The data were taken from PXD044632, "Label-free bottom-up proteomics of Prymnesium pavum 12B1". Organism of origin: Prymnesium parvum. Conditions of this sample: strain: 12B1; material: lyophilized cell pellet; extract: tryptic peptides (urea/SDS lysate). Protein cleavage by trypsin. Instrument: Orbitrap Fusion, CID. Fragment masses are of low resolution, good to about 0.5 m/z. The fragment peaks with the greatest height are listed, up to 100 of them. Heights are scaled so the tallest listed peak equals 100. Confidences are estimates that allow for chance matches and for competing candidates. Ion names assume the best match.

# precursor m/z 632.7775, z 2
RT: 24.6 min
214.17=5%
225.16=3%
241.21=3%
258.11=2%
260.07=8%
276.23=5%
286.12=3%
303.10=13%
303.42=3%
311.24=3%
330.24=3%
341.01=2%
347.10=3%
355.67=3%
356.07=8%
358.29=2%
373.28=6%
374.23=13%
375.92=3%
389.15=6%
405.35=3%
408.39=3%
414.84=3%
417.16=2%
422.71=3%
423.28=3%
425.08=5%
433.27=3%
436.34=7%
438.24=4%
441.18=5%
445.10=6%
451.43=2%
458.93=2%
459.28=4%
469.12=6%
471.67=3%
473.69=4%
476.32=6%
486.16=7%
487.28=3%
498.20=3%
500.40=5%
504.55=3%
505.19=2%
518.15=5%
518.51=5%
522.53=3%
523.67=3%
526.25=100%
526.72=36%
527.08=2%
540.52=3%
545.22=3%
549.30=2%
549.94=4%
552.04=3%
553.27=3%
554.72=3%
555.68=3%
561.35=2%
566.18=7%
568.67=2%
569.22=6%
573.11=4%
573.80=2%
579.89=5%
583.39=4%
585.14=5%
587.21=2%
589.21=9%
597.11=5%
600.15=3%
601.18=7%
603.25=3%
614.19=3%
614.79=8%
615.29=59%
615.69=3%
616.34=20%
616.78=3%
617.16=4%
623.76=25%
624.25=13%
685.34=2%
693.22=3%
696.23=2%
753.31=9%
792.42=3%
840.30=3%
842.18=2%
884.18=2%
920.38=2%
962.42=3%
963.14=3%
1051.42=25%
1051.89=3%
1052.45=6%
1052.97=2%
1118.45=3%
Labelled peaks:
526.25	y9²⁺
623.76	precursor-H2O²⁺
1051.42	y9
303.10	y2
753.31	y6
569.22	b6
214.17	b2
311.24	b3
962.42	b9
840.30	y7
696.23	y5
Sequence: VNPNSGDYDQR
Confidence in the match: firm
Modified residues: none
Precursor error: -6.0 ppm
Share of listed intensity explained: 30%
Bond coverage: 6 of 10
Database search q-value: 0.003
From protein: Cyclic nucleotide-binding domain-containing protein (AB1Y20_005341, A0AB34J339)
Protein positions: 652-662
Taxon: Prymnesium parvum
Measured neutral mass: 1263.540 Da
Residues the ladder does not order: V1-N2, D7-D9, Q10-R11